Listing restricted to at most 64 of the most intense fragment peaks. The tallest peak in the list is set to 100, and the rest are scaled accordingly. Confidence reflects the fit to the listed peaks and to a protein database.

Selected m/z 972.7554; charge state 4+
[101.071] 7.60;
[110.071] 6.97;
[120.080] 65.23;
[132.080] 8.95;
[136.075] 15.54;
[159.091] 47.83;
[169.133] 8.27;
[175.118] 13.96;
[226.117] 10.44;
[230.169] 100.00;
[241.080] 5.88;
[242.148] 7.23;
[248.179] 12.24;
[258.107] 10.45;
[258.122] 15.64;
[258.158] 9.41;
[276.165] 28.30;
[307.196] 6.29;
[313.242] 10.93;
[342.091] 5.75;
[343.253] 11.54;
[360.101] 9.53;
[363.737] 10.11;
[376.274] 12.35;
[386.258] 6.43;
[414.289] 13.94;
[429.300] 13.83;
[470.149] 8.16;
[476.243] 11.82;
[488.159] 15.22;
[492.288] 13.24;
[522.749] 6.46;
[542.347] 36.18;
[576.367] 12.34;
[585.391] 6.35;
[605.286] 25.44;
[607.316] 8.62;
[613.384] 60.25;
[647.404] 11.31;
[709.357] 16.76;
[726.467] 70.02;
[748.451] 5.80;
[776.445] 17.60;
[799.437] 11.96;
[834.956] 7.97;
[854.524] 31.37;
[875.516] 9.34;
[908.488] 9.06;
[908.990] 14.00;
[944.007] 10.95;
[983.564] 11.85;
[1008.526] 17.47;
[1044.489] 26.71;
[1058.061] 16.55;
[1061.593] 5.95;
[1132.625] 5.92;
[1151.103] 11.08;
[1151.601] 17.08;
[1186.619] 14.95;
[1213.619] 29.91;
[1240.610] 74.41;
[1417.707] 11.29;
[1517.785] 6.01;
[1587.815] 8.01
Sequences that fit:
1) [+229.1629]-LAQALQEDDFGVAWVEAFAK[+229.1629]PVPQVDEAETR (confidence 99%)
Modifications: a TMT 6/10/11-plex tag on the N-terminus and a TMT 6/10/11-plex tag on K20
Chemical formula: C170[13C]8H273N41[15N]2O54
Precursor error: -5.7 ppm
Matched intensity: 82%
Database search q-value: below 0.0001
From protein: Something about silencing protein 10 (Utp3, Q9JI13)
Location: 168-198
Order not shown by the fragments: F10-G11, P21-V22, P23-D26, A28-E29
Peak identities:
175.118 y1+ +R
276.165 y2+ +T
476.243 y4+ +AE
605.286 y5+ +E
1044.489 y9+
522.749 y9++
1240.610 y11+ +PV
799.437 y12++ +K[+229.1629]
834.956 y13++ +A
908.488 y14++ +F
944.007 y15++ +A
1008.526 y16++ +E
1058.061 y17++ +V
1151.103 y18++ +W
1186.619 y19++ +A
343.253 b1+ +[+229.1629]-L
414.289 b2+ +A
542.347 b3+ +Q
613.384 b4+ +A
726.467 b5+ +L
854.524 b6+ +Q
983.564 b7+ +E
1213.619 b9+ +DD
1417.707 b11+ +FG
1587.815 b13+ +VA
585.391 a4+
226.117 internal PQ
242.148 internal LQ
258.107 internal QE
258.122 internal AW
342.091 internal EDD-H2O
360.101 internal EDD
429.300 internal AK[+229.1629]
488.159 internal QEDD
576.367 internal FAK[+229.1629]
647.404 internal AFAK[+229.1629]
101.071 Imm-Q
120.080 Imm-F
159.091 Imm-W
230.169 cleaved tag
908.990 y14++ M+1
1151.601 y18++ M+1

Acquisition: Taxon: Mus musculus. Conditions of this sample: material: CD4+ T cell blasts; extract: streptavidin affinity purification; mixed: p110δ-AviTag vs control pull-down, unstimulated vs TCR-stimulated. Digestion: trypsin. Acquisition details: instrument Q Exactive Plus, fragmentation HCD.